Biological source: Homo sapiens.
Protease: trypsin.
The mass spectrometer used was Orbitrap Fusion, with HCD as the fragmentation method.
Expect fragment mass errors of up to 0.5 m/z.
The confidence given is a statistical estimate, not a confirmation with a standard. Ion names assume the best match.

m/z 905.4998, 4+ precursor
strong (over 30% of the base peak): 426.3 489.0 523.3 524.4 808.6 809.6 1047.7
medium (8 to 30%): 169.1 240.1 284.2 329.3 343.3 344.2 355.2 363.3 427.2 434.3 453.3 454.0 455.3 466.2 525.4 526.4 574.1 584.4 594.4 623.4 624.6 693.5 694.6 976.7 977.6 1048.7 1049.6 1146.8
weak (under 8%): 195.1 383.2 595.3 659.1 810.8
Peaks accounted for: y4 = 329.3 | y5 +P = 426.3 | y6 +P = 523.3 | y7 +A = 594.4 | y12 = 1048.7 | b1 +(tmt)-L = 343.3 | b5 = 693.5 | b6 +D = 808.6 | b8 +PA = 976.7 | b8++ = 489.0 | b9 +A = 1047.7 | b10 +V = 1146.8 | b10++ = 574.1 | b11++ +T = 624.6 | y5 isotope = 427.2 | b6 isotope = 809.6 | y12 isotope = 1049.6
Interpretation: (tmt)-LPPGVDPAAVTSALSPEGVLSIQAAPASAQAPPPAAA (prob. 90%)
Chemical formula: C159[13C]4H265N40[15N]O51; Share of listed intensity explained: 56%; Protein: Heat shock protein beta-6 (HSPB6, O14558); Location: 123-159; Species: Homo sapiens; Cleavage: one end was not made by the enzyme